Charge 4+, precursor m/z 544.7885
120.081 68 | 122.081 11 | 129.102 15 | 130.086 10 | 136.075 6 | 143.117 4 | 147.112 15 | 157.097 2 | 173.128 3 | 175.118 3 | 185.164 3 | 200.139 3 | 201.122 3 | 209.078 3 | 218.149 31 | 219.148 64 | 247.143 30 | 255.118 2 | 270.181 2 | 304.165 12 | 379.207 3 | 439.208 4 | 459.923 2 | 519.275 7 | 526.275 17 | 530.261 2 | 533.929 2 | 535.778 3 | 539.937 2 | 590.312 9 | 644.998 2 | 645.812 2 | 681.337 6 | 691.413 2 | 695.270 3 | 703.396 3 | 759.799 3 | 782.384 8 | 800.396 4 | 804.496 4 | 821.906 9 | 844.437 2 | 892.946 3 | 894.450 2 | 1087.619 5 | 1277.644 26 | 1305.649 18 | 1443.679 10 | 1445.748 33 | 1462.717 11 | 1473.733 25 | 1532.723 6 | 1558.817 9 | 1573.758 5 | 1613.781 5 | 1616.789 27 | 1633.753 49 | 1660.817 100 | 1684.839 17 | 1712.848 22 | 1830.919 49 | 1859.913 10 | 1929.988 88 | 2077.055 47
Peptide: unidentified
Measured neutral mass: 2175.125 Da

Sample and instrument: The sample was obtained from Arabidopsis thaliana. Sample details: strain: Col-0; extract: anti-YFP co-immunoprecipitate. Protease used: trypsin. Data acquired on Q Exactive. These are deconvoluted peaks, so an ion of higher charge, the precursor included, can appear at its 1+ m/z.